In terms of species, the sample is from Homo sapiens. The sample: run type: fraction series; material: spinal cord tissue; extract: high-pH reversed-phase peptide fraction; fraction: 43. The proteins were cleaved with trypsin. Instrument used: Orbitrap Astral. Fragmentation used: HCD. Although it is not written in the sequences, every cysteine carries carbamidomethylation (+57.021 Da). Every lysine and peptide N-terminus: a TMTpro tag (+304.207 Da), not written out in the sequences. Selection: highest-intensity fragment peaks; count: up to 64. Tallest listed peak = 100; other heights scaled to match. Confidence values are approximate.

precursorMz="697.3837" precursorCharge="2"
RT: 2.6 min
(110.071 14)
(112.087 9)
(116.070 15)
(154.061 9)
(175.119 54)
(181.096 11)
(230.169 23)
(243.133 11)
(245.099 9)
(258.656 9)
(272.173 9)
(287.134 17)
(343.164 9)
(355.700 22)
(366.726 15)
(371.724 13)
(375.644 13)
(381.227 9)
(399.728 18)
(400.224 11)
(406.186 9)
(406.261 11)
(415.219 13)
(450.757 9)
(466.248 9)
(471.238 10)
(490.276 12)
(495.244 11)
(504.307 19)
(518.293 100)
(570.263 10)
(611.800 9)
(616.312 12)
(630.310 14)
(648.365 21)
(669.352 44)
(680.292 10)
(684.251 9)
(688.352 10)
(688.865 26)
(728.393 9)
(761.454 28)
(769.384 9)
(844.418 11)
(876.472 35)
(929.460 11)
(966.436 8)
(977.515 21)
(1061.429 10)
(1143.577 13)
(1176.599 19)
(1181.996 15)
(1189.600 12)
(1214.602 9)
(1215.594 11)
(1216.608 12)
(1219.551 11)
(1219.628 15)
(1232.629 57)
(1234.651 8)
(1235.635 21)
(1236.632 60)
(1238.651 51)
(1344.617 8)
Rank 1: TQNIDTLER
Match probability: 98%
Modifications: only the fixed ones; Molecular formula: C52[13C]7H101N15[15N]2O21; Monoisotopic mass: 1392.7533 Da; Explained intensity: 32%; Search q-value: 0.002; Taxon: Homo sapiens; Precursor neutral mass: 1392.753 Da; Termini: one end was not made by the enzyme; Stretches of unproven order: Q2-N3, L7-E8
Assigned peaks: y1+ = 175.119 | y4+ = 518.293 | b1+ = 406.261 | b3+ = 648.365 | b4+ = 761.454 | b5+ = 876.472 | b6+ = 977.515 | b8+ = 1219.628 | y2-NH3+ = 287.134 | y3-NH3+ = 400.224 | y6-H2O+ = 728.393 | precursor-NH3++ = 688.865 | imm. R-NH3 = 112.087